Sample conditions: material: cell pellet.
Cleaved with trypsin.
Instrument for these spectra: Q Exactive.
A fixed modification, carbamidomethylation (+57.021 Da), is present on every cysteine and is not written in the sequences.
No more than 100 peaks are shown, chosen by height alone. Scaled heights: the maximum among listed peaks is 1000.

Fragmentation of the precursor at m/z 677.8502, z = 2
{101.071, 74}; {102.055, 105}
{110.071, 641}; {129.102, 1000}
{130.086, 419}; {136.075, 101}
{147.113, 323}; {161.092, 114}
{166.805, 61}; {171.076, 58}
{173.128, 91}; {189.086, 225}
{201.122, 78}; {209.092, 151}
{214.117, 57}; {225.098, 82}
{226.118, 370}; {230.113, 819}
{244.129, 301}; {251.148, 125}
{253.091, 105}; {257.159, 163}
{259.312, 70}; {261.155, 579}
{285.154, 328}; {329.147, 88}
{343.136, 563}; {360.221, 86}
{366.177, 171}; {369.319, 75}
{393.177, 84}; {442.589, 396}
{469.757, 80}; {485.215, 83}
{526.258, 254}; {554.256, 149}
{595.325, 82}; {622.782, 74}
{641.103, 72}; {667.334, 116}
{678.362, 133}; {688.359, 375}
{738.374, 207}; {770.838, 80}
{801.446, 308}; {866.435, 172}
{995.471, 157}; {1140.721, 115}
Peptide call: TSIDHLAQEVNK
Estimated confidence: very high, 99%
Elemental formula: C57H95N17O21
Calculated mass: 1353.6888 Da
Bond coverage: 9 of 11
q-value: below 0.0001
Stretches of unproven order: T1-S2, I3-D4
Annotated peaks: y1 = 147.113, y2 = 261.155, y3 = 360.221, y6 = 688.359, y7 = 801.446, y8^2+ = 469.757, b2 = 189.086, b5 = 554.256, b6 = 667.334, b7 = 738.374, b8 = 866.435, b9 = 995.471, y1-18 = 129.102, y1-17 = 130.086, y2-17 = 244.129, b2-18 = 171.076, a2 = 161.092, a5 = 526.258, internal SI-28 = 173.128, internal SI = 201.122, internal VN = 214.117, internal DH-28 = 225.098, internal HL = 251.148, internal DH = 253.091, internal AQE = 329.147, internal IDH = 366.177, imm. Q = 101.071, imm. E = 102.055, imm. H = 110.071